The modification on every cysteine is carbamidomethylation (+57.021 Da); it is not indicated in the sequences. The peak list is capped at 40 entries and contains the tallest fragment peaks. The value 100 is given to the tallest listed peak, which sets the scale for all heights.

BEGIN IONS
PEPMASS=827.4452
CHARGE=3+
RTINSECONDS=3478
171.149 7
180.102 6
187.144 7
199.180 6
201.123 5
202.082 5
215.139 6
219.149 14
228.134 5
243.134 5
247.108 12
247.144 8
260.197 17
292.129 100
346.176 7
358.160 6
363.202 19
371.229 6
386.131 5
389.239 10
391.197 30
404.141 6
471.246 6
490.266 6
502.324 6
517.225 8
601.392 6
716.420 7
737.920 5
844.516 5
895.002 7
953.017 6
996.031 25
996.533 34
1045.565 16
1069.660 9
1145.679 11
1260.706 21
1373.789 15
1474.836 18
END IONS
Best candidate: SGFVVSDSNLTIDSTLKDVIELK [almost certain]
Modified residues: none | Chemical formula: C109H182N26O39 | Error: +3.2 ppm | Share of listed intensity explained: 84% | Neutral mass: 2479.314 Da | Order taken from the database: S1-F3, S6-D7, S8-L10, S14-L16, L22-K23
Marked peaks: 187.144 = internal-LT-CO, 202.082 = internal-SN, 215.139 = internal-LT, 219.149 = internal-FV-CO, 228.134 = internal-NL, 243.134 = internal-IE, 247.144 = internal-FV, 260.197 = y(2), 292.129 = b(3), 363.202 = a(4), 371.229 = y(3)-H2O, 389.239 = y(3), 391.197 = b(4), 404.141 = internal-SDSN, 490.266 = b(5), 502.324 = y(4), 601.392 = y(5), 716.420 = y(6), 737.920 = y(13) 2+, 844.516 = y(7), 895.002 = y(16) 2+, 996.031 = y(18) 2+, 996.533 = y(18) 2+ isotope, 1045.565 = y(19) 2+, 1145.679 = y(10), 1260.706 = y(11), 1373.789 = y(12), 1474.836 = y(13)

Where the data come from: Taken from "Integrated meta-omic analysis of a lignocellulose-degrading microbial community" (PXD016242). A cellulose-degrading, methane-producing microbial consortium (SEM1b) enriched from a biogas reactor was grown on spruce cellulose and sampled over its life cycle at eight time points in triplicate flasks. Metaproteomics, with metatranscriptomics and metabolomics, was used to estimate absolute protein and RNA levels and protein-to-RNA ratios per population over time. Sample conditions: organism: SEM1b microbial consortium (Ruminiclostridium thermocellum, Coprothermobacter proteolyticus, Methanothermobacter thermautotrophicus and others); material: cells from culture; medium: spruce cellulose medium; time: 23 h. enzyme=trypsin. For these measurements the instrument was Q Exactive and fragmentation was done by HCD.